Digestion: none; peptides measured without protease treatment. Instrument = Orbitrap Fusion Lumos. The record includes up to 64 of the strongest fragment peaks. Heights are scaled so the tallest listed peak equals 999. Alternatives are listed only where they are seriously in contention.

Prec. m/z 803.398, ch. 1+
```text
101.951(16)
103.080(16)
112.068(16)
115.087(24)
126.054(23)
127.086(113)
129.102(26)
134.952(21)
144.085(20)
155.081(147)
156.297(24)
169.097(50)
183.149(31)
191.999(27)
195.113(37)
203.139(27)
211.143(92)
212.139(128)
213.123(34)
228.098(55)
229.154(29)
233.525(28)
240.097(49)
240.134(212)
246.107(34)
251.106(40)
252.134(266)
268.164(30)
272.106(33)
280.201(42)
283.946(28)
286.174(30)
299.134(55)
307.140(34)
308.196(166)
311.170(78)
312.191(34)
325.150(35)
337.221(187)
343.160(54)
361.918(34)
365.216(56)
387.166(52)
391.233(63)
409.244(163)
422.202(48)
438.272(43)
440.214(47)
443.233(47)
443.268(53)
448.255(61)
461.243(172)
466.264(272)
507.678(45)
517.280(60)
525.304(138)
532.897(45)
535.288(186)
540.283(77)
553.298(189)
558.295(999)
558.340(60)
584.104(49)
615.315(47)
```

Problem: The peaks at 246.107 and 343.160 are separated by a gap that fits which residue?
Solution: Spacing 97.053 -> proline (P), residue mass 97.053.

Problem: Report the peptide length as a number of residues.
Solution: The peptide is 8 residues long.

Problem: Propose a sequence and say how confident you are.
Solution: TSGPPLTM (high, 99%)

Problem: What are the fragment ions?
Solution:
mz,ion
246.107,b3
251.106,y2
252.134,internal GPP
308.196,internal PPL
312.191,internal PLT
325.150,b4-18
343.160,b4
365.216,internal GPPL
409.244,internal PPLT
422.202,b5-18
440.214,b5
443.233,y4-18
461.243,y4
525.304,a6
535.288,b6-18
540.283,y5-18
553.298,b6
558.295,y5
615.315,y6

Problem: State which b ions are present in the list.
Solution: b3, b4, b5 and b6.

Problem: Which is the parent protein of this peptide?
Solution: Leukosialin (SPN, P16150), residues 164 to 171.

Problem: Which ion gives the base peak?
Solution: The m/z 558.295 peak is y5, meaning the last 5 residues (PPLTM), charge 1+.